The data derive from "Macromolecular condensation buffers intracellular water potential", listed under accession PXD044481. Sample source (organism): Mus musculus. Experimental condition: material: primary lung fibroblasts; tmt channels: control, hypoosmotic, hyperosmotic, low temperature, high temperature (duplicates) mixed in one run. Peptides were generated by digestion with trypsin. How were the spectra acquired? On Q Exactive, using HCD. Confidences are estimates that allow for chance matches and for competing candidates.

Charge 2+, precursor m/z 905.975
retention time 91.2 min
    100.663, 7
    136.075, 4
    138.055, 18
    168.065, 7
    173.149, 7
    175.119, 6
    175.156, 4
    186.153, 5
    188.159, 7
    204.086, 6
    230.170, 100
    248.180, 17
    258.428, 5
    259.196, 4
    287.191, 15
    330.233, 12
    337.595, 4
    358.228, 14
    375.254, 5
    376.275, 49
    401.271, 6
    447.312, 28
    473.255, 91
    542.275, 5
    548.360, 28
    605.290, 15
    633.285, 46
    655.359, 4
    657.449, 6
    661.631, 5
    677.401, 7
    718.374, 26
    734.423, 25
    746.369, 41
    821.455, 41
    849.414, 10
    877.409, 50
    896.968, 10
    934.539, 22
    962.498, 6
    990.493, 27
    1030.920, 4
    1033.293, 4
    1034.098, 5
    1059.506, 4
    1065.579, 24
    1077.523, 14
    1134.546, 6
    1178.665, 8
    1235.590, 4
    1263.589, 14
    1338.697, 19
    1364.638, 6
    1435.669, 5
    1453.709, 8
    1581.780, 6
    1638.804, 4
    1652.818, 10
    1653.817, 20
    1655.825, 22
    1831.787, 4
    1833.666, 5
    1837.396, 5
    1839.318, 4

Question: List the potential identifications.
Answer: (+229.16)-GADC(+57.02)IMLSGETAK(+229.16), 0.99

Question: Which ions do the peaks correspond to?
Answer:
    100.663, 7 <none>
    136.075, 4 <none>
    138.055, 18 <none>
    168.065, 7 <none>
    173.149, 7 <none>
    175.119, 6 <none>
    175.156, 4 <none>
    186.153, 5 <none>
    188.159, 7 <none>
    204.086, 6 <none>
    230.170, 100 <whole tag>
    248.180, 17 <none>
    258.428, 5 <none>
    259.196, 4 <a1>
    287.191, 15 <b1>
    330.233, 12 <a2>
    337.595, 4 <none>
    358.228, 14 <b2>
    375.254, 5 <none>
    376.275, 49 <y1>
    401.271, 6 <none>
    447.312, 28 <y2>
    473.255, 91 <b3>
    542.275, 5 <none>
    548.360, 28 <y3>
    605.290, 15 <a4>
    633.285, 46 <b4>
    655.359, 4 <none>
    657.449, 6 <none>
    661.631, 5 <none>
    677.401, 7 <y4>
    718.374, 26 <a5>
    734.423, 25 <y5>
    746.369, 41 <b5>
    821.455, 41 <y6>
    849.414, 10 <a6>
    877.409, 50 <b6>
    896.968, 10 <precursor-H2O++>
    934.539, 22 <y7>
    962.498, 6 <a7>
    990.493, 27 <b7>
    1030.920, 4 <none>
    1033.293, 4 <none>
    1034.098, 5 <none>
    1059.506, 4 <b8-H2O>
    1065.579, 24 <y8>
    1077.523, 14 <b8>
    1134.546, 6 <b9>
    1178.665, 8 <y9>
    1235.590, 4 <a10>
    1263.589, 14 <b10>
    1338.697, 19 <y10>
    1364.638, 6 <b11>
    1435.669, 5 <b12>
    1453.709, 8 <y11>
    1581.780, 6 <none>
    1638.804, 4 <none>
    1652.818, 10 <none>
    1653.817, 20 <none>
    1655.825, 22 <none>
    1831.787, 4 <none>
    1833.666, 5 <none>
    1837.396, 5 <none>
    1839.318, 4 <none>

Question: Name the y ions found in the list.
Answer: y1, y2, y3, y4, y5, y6, y7, y8, y9, y10 and y11.

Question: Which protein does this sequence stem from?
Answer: Pyruvate kinase PKM (Pkm, P52480), residues 355 to 367 (not unique: other genes encoding it, 1).

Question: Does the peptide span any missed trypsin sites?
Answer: None were missed.

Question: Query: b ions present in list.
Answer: b1, b2, b3, b4, b5, b6, b7, b8, b9, b10, b11 and b12.